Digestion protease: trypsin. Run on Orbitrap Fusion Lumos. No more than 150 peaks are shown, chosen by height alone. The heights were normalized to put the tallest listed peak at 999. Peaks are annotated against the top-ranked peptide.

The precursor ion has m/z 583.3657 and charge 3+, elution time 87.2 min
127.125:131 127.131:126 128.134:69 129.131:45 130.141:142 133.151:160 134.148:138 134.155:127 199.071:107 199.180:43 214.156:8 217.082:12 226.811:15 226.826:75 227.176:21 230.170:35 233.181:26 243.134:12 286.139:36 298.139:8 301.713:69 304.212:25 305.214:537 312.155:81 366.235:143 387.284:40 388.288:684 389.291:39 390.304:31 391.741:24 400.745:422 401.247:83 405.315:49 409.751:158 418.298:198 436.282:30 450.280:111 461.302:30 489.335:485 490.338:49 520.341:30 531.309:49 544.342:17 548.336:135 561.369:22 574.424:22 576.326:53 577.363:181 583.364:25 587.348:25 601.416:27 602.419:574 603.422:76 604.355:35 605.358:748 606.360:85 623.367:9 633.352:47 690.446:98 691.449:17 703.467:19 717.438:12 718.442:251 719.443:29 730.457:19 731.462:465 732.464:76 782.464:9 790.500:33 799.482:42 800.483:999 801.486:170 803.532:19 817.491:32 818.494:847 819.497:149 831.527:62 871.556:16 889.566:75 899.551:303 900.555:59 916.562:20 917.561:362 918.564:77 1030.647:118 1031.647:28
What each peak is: 127.125 reporter, 127.131 reporter, 128.134 reporter, 129.131 reporter, 130.141 reporter, 133.151 reporter, 134.148 reporter, 134.155 reporter, 199.071 int(ES-H2O), 199.180 int(LL-CO), 217.082 int(ES), 227.176 int(LL), 243.134 int(LE), 305.214 cleaved tag, 390.304 a1, 418.298 b1, 489.335 b2, 490.338 b2+i, 531.309 y2-NH3, 548.336 y2, 574.424 a3, 577.363 prec-H2O(3+), 583.364 prec(3+), 587.348 y3-H2O, 602.419 b3, 603.422 b3+i, 605.358 y3, 606.360 y3+i, 703.467 a4, 718.442 y4, 719.443 y4+i, 731.462 b4, 732.464 b4+i, 790.500 a5, 800.483 b5-H2O, 801.486 b5-H2O+i, 818.494 b5, 819.497 b5+i, 831.527 y5, 889.566 a6, 899.551 b6-H2O, 900.555 b6-H2O+i, 917.561 b6, 918.564 b6+i, 1030.647 b7, 1031.647 b7+i
Top candidate: [+304.2071]-IALESVLLGD[-18.0106]K[+304.2071]
How sure: 90%
Other possibilities: none close
Calculated monoisotopic mass: 1747.0741 Da
Intensity explained: 76%
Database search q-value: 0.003
Measured neutral mass: 1747.075 Da